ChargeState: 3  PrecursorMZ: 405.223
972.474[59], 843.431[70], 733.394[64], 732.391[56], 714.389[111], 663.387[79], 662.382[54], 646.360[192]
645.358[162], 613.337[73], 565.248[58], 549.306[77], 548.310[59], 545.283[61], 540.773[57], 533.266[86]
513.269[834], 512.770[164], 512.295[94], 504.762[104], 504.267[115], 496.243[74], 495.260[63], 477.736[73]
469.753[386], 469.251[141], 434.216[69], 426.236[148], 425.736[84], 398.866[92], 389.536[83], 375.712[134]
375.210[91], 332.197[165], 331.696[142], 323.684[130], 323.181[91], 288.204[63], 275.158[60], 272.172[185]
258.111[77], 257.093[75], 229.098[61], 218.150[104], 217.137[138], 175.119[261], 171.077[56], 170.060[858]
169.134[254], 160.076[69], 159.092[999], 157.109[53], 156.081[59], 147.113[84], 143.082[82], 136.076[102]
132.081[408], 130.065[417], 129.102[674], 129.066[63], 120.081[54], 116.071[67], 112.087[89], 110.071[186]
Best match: IKEETTSHLR
Est. probability: 0.90
PTMs: none | Elemental formula: C51H88N16O18 | Monoisotopic mass: 1212.6463 Da | Intensity explained: 11% | Backbone bonds with an ion: 7 of 9 | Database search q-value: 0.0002 | Termini: one end was not made by the enzyme | Order taken from the database: I1-K2, S7-H8
Ion assignments: 175.119 -> y1; 288.204 -> y2; 512.295 -> y4; 613.337 -> y5; 714.389 -> y6; 843.431 -> y7; 972.474 -> y8; 157.109 -> y1-H2O; 477.736 -> y8-H2O²⁺; 110.071 -> immonium H; 112.087 -> immonium R-NH3

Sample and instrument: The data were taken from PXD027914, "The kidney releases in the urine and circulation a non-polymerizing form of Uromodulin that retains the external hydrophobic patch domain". Sample organism: Homo sapiens. Conditions of this sample: material: urine; method: Orbitrap Exploris 480, FAIMS 3 compensation voltages, 180 min gradient. Cleaved with trypsin. Acquired with HCD fragmentation.